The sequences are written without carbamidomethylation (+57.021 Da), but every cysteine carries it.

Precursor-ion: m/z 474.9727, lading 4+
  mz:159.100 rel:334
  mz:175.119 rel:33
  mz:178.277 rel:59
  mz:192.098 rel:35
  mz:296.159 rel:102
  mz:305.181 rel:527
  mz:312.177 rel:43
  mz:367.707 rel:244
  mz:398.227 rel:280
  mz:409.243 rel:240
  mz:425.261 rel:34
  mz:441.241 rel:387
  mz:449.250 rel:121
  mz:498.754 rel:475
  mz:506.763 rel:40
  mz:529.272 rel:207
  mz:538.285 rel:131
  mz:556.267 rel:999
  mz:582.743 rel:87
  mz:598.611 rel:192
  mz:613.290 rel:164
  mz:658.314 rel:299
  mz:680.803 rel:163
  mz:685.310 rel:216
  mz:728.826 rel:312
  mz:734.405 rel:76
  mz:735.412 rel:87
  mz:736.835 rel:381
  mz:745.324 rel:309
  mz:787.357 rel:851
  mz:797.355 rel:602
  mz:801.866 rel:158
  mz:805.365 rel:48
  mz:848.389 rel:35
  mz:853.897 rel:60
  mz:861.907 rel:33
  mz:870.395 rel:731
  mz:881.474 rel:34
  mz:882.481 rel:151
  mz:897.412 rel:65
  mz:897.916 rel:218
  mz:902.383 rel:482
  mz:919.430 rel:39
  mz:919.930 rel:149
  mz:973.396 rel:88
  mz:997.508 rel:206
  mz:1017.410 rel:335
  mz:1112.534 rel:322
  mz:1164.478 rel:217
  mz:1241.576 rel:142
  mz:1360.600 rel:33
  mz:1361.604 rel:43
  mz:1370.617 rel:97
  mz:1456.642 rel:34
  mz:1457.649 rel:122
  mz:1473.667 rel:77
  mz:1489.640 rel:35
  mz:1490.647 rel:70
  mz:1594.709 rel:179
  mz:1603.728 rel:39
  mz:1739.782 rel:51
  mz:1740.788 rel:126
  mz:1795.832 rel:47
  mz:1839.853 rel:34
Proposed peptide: SSIHSEEDDFVPELHR (prob. 99%)
Calculated mass: 1895.8650 Da
Error: -1.7 ppm
Explained intensity: 84%
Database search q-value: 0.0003
Species: Mus musculus
Precursor neutral mass: 1895.862 Da
Order taken from the database: V11-P12
Matched peaks:
z1 159.100
y1 175.119
c2 192.098
z2 296.159
c3 305.181
y2 312.177
z6^2 367.707
z3 409.243
y3 425.261
z7^2 441.241
z8^2 498.754
c5 529.272
z4 538.285
z9^2 556.267
c10^2 582.743
z15^3 598.611
c6 658.314
c12^2 680.803
z11^2 685.310
z12^2 728.826
z6 734.405
z6+H 735.412
c13^2 745.324
c7 787.357
z13^2 797.355
c14^2 801.866
z14^2 853.897
c15^2 870.395
z7 881.474
z7+H 882.481
z15^2 897.412
c8 902.383
z8+H 997.508
c9 1017.410
z9+H 1112.534
c10 1164.478
z10+H 1241.576
c12 1360.600
c12 M+1 1361.604
z11+H 1370.617
z12 1456.642
z12+H 1457.649
c13 1489.640
z13+H 1594.709
c15 1739.782

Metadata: The sample derives from Mus musculus. Proteins were subjected to digestion with trypsin. Instrument = LTQ Orbitrap; fragmentation = ETD.